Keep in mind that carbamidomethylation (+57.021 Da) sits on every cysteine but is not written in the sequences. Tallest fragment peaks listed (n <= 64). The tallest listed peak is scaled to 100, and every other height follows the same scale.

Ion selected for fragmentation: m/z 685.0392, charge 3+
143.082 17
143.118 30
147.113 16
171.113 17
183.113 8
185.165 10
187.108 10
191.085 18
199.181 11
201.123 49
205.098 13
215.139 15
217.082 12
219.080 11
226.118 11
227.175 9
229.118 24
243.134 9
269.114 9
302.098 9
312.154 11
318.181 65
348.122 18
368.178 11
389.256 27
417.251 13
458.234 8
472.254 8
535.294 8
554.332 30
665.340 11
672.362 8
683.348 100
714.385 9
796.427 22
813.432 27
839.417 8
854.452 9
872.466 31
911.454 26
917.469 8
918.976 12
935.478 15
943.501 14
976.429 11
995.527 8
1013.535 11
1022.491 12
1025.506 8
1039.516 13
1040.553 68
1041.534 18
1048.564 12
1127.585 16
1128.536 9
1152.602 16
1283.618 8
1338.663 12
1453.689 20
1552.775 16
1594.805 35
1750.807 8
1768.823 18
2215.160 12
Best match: DLIDKLDISPAGTHVSLMK
Certainty: probable, 90%
Formula: C90H153N23O29S; Precursor error: +1.6 ppm; Protein match: VWFA domain-containing protein (NEMVEDRAFT_v1g245503, A7SIL2); Precursor neutral mass: 2052.096 Da
Annotated peaks:
ion	m/z
y1	147.11
y8	872.47
y9	943.50
y9++	472.25
y10	1040.55
y11	1127.59
b2	229.12
b7	813.43
y8-H2O	854.45
y13-NH3	1338.66
b9-H2O	995.53
a2	201.12
int(PAG)	226.12

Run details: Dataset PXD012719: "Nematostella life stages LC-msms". Source species: Nematostella vectensis. Digest: trypsin. Data were collected on Q Exactive. Peaks come from MaxQuant's processed lists, in which most multiply charged fragments are given as 1+.